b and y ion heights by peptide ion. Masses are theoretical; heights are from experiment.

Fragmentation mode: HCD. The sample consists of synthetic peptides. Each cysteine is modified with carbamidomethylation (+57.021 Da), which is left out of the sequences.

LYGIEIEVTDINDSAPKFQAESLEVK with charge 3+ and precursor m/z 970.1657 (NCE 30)
147.113 15 y1
246.181 27 y2
277.155 46 b2
334.176 100 b3
375.224 4 y3
447.260 7 b4
575.340 18 y5
576.303 18 b5
638.351 6 y11++
689.387 4 b6
704.383 6 y6
775.420 17 y7
818.429 4 b7
831.920 7 y15++
888.462 15 y16++
903.478 7 y8
996.500 34 y18++
1046.034 20 y19++
1050.547 7 y9
1110.555 30 y20++
1167.097 13 y21++
1231.619 17 y22++
1275.694 41 y11
1316.671 6 y24++
1346.731 11 y12
1433.763 11 y13

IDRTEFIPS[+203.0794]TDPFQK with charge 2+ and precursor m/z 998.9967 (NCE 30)
147.113 3 y1
275.171 12 y2
385.219 2 b3
422.240 2 y3
519.293 100 y4
615.310 6 b5
735.367 2 y6
762.378 3 b6
875.462 54 b7
1122.531 6 y8
1478.701 36 b11

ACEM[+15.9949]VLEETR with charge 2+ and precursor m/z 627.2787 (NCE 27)
175.119 9 y1
232.075 65 b2
276.167 28 y2
361.118 24 b3
405.209 31 y3
447.223 3 y7++
508.153 27 b4
511.745 11 y8++
534.252 67 y4
591.760 53 y9++
607.221 21 b5
647.336 100 y5
720.305 10 b6
746.404 55 y6
849.348 5 b7
893.440 49 y7
978.391 3 b8
1022.482 94 y8

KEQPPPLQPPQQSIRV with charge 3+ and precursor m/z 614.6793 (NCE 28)
118.086 1 y1
274.187 1 y2
290.658 13 b5++
339.184 13 b6++
386.203 6 b3
395.727 3 b7++
414.240 5 y7++
459.756 5 b8++
462.767 100 y8++
474.303 2 y4
483.256 6 b4
508.282 2 b9++
580.309 5 b5
602.362 2 y5
680.391 2 y12++
728.917 3 y13++
730.421 2 y6
790.446 16 b7
827.473 11 y7
918.504 23 b8
924.526 39 y8
1052.585 1 y9

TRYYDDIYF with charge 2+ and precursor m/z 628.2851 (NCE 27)
166.086 33 y1
258.156 1 b2
329.150 34 y2
407.672 2 b6++
584.283 5 b4
699.310 5 b5
814.337 68 b6
927.421 100 b7
1090.484 37 b8

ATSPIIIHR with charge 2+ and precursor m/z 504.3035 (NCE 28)
173.092 10 b2
175.119 9 y1
312.178 11 y2
326.219 4 y5++
357.177 1 b4
374.745 100 y6++
418.261 67 y7++
425.262 28 y3
468.785 5 y8++
470.261 2 b5
538.346 53 y4
583.345 2 b6
651.430 22 y5
748.483 68 y6
833.488 1 b8
835.515 36 y7
936.562 2 y8

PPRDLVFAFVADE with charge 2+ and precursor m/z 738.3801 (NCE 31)
148.060 23 y1
263.087 42 y2
334.124 20 y3
339.700 6 b6++
351.214 3 b3
413.235 19 b7++
433.193 14 y4
448.753 96 b8++
466.241 7 b4
522.287 100 b9++
571.821 34 b10++
579.325 7 b5
580.261 6 y5
607.340 7 b11++
651.298 1 y6
664.854 35 b12++
678.393 27 b6
825.462 22 b7
896.499 74 b8
1043.567 80 b9
1142.636 27 b10
1213.673 13 b11
1328.700 2 b12
1378.700 4 y12

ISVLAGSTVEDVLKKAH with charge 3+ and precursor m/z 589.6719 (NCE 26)
156.077 12 y1
201.123 22 b2
227.114 4 y2
300.192 18 b3
355.209 3 y3
413.276 6 b4
483.304 3 y4
484.313 3 b5
519.801 2 y9++
570.325 4 y10++
596.388 3 y5
613.841 8 y11++
642.351 71 y12++
677.870 100 y13++
695.456 2 y6
734.412 71 y14++
783.946 36 y15++
810.483 2 y7
827.462 36 y16++
939.526 3 y8

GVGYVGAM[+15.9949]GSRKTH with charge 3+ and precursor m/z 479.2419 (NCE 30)
156.077 17 y1
157.097 26 b2
214.119 8 b3
257.124 10 y2
377.182 5 b4
416.708 5 y7++
452.227 8 y8++
480.738 52 y9++
530.272 57 y10++
611.803 12 y11++
640.314 100 y12++
640.824 71 b13++
685.374 7 y6
832.409 4 y7
960.468 9 y9